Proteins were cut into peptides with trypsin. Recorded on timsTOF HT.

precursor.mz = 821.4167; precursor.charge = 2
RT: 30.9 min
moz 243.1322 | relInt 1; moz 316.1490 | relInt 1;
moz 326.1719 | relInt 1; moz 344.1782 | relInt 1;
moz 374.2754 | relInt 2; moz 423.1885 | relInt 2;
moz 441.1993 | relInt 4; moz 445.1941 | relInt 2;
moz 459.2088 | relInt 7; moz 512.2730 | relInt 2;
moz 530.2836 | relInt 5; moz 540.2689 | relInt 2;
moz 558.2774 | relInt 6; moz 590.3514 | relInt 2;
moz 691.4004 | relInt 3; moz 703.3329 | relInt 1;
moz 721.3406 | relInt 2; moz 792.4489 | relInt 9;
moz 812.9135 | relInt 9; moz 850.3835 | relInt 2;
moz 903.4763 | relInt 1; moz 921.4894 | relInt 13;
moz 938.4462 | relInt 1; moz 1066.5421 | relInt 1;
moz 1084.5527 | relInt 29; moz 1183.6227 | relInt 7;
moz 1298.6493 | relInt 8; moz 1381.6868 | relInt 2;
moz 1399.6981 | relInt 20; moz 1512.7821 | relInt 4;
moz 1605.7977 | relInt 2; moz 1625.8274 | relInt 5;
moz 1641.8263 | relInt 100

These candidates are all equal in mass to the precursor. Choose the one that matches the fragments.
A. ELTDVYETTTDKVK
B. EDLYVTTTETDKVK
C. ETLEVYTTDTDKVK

Which one? A, ELTDVYETTTDKVK. Totals of matched b and y ions: 16 for A, 5 for B and 5 for C.

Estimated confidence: firm, 99%
Assigned peaks:
ion	m/z
y3+ +KVK	374.2754
y5+ +TD	590.3514
y6+ +T	691.4004
y7+ +T	792.4489
y8+ +E	921.4894
y9+ +Y	1084.5527
y10+ +V	1183.6227
y11+ +D	1298.6493
y12+ +T	1399.6981
y13+ +L	1512.7821
b2+ +EL	243.1322
b3+ +T	344.1782
b4+ +D	459.2088
b5+ +V	558.2774
b6+ +Y	721.3406
b7+ +E	850.3835
y8-H2O+	903.4763
y9-H2O+	1066.5421
y12-H2O+	1381.6868
b3-H2O+	326.1719
b4-H2O+	441.1993
b5-H2O+	540.2689
b6-H2O+	703.3329
a5+	530.2836
parent+	1641.8263
TDV internal	316.1490